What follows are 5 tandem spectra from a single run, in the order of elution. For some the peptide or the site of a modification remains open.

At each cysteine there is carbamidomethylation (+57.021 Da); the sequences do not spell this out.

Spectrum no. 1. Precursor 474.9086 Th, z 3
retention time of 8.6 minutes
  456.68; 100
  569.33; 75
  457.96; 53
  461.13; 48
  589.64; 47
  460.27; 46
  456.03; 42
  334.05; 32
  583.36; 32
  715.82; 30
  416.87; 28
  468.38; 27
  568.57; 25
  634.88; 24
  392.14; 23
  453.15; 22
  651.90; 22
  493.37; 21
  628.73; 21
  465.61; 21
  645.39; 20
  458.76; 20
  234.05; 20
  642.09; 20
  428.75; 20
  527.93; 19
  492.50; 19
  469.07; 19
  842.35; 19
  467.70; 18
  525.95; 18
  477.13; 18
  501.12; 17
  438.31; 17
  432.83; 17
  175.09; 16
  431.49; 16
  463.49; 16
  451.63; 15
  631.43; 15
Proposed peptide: no peptide assigned

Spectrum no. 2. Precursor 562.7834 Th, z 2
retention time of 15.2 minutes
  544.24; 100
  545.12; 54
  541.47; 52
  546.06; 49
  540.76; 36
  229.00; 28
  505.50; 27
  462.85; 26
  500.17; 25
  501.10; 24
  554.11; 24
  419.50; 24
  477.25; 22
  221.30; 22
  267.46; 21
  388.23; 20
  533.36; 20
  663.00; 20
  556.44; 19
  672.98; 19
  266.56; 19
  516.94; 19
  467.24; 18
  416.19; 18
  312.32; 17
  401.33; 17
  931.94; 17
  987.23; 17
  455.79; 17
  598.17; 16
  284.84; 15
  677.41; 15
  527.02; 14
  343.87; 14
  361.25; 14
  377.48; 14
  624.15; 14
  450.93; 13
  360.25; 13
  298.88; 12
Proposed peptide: not identified

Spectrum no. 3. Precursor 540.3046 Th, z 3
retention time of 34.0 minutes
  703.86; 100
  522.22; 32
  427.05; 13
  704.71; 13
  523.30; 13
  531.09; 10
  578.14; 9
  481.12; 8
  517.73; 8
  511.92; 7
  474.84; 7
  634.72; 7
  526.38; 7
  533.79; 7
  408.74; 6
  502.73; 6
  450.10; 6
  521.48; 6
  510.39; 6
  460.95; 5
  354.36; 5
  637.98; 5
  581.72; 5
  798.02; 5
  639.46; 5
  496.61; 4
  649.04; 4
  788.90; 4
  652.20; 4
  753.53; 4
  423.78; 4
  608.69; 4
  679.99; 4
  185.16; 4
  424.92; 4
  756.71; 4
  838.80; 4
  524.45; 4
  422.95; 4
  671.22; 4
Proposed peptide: LVGAHDFLGFSSLKK [about even]
Marked peaks: y13 2+ = 703.86, y14 2+ = 753.53, a2 = 185.16, y11 3+ or b8 2+ = 427.05

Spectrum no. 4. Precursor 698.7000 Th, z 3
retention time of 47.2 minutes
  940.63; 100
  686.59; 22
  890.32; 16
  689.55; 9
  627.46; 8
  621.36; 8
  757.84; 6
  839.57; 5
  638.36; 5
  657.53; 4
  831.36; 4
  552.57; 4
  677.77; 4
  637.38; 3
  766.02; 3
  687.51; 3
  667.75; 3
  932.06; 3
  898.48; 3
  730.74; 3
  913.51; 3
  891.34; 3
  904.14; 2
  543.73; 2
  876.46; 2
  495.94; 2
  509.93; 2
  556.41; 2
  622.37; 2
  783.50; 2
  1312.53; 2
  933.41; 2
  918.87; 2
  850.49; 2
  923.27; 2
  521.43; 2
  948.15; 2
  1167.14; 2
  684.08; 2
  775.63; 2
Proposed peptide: no peptide assigned

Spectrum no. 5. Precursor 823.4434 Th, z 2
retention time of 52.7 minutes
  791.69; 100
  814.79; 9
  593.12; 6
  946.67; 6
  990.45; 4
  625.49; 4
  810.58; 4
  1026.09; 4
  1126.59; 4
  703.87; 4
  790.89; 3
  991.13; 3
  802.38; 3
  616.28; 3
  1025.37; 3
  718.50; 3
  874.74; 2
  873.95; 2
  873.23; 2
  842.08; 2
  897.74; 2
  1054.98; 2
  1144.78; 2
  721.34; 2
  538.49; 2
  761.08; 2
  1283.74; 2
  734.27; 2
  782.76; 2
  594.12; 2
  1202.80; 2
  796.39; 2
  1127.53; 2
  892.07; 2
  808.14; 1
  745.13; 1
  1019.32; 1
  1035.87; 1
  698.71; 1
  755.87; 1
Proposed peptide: unknown

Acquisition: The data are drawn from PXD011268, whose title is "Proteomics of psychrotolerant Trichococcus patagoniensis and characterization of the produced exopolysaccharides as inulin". Species of origin: Trichococcus patagoniensis. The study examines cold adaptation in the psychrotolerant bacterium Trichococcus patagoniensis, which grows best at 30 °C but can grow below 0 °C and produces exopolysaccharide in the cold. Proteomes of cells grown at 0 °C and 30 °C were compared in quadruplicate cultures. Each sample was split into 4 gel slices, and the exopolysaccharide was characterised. Conditions of this sample: strain: DSM 18806T; material: cells; treatment: growth at 0 °C; extract: French press lysate, in-gel tryptic digest; fraction: gel slice d. Digestion enzyme: trypsin. Instrument used: LTQ Orbitrap. Fragmentation used: CID. Fragment m/z values are accurate only to about 0.5.